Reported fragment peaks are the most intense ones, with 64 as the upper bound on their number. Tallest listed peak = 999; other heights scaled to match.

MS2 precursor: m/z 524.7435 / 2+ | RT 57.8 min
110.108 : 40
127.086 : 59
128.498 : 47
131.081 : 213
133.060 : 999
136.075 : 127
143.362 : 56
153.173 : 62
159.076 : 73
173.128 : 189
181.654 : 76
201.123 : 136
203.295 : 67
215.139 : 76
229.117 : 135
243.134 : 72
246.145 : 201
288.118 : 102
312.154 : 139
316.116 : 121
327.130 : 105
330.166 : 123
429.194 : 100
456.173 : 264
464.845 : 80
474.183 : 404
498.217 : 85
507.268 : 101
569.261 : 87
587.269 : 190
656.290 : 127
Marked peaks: {"y1 +N": 133.060, "y2 +L": 246.145, "b2 +SA": 159.076, "b3 +E": 288.118, "b5 +DA": 474.183, "b6 +I": 587.269, "y2-NH3": 229.117, "b5-H2O": 456.173, "b6-H2O": 569.261, "a2": 131.081, "int SL-CO": 173.128, "int SL": 201.123, "int IE-CO": 215.139, "int IE": 243.134, "int IES-H2O": 312.154, "int AED": 316.116, "int IES": 330.166, "int EDAI": 429.194}
Match: SAEDAIESLN, confident
PTMs: none
Formula: C42H69N11O20
Mass error: +0.4 ppm
Explained intensity: 78%
Backbone bonds with an ion: 6 of 9
Stretches of unproven order: S1-A2, D4-A5, E7-S8

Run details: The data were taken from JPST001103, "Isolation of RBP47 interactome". This one is from Arabidopsis thaliana. Sample conditions: material: leaf; extract: anti-GFP immunoprecipitate, on-bead tryptic digest. Peptides were generated by digestion with trypsin. Instrument for these spectra: LTQ Orbitrap.